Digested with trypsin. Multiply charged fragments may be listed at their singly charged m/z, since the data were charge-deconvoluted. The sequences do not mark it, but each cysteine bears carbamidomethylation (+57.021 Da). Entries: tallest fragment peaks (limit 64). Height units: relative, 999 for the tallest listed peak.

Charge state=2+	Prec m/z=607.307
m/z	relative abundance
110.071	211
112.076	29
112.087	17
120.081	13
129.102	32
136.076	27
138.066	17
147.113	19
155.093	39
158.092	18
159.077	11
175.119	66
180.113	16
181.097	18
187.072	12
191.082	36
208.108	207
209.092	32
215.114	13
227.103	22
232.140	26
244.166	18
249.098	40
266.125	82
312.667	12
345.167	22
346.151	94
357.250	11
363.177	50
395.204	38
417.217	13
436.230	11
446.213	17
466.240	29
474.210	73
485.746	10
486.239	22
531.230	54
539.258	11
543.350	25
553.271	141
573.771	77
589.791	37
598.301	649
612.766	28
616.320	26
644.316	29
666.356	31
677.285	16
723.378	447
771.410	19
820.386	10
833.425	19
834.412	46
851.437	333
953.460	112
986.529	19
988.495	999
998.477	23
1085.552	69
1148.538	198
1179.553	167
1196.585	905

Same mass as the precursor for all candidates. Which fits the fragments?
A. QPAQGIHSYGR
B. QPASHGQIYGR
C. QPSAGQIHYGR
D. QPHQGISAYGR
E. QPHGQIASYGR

The answer is D.

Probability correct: 99%
Ion assignments: 988.495 = y9; 598.301 = prec-H2O++; 723.378 = y7; 851.437 = y8; 110.071 = Imm-H; 208.108 = b2-H2O; 553.271 = y5; 346.151 = b3-NH3; 266.125 = int(HQ); 474.210 = b4-NH3; 1085.552 = y10; 175.119 = y1; 531.230 = b5-NH3; 363.177 = b3; 834.412 = y8-NH3; 395.204 = y3; 209.092 = b2-NH3; 666.356 = y6; 644.316 = b6-NH3; 466.240 = y4; 136.076 = Imm-Y; 232.140 = y2; 345.167 = b3-H2O; 486.239 = y9-NH3++; 833.425 = y8-H2O; 158.092 = y1-NH3; 112.087 = Imm-R-NH3; 215.114 = y2-NH3; 417.217 = y8-H2O++; 436.230 = int(HQGI); 159.077 = int(SA); 485.746 = y9-H2O++